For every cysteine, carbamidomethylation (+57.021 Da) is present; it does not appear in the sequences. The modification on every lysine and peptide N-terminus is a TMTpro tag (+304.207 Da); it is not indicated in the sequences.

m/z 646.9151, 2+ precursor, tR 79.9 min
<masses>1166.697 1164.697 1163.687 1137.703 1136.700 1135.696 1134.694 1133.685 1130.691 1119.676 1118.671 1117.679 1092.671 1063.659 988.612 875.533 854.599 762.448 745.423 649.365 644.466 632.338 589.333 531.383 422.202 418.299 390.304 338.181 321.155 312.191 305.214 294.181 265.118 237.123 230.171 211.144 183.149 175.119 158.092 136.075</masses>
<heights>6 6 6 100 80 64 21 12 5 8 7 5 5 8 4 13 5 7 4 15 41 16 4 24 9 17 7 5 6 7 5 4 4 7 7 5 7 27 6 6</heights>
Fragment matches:
ion	m/z
y1	175.12
y2	338.18
y5	649.37
y6	762.45
y7	875.53
b1	418.30
b2	531.38
b3	644.47
b5	854.60
y1-17	158.09
y2-17	321.16
y3-17	422.20
y5-17	632.34
y6-17	745.42
a1	390.30
internal-PIT-18	294.18
internal-PIT	312.19
imm Y	136.08
whole tag	305.21
Top candidate: LLLPITYR
Assignment confidence: 99%
Formula: C56[13C]7H106N12[15N]2O14 | Intensity explained: 37% | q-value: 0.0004 | From protein: Coiled-coil domain-containing protein 106 (CCDC106, Q9BWC9) | Position in protein: 270-277 | Organism: Homo sapiens | Stretches of unproven order: P4-I5

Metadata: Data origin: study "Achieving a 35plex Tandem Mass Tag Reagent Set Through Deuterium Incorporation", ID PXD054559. The sample was sourced from Homo sapiens. The sample: material: cells. Proteins were proteolysed with trypsin. Fragmentation was carried out by HCD.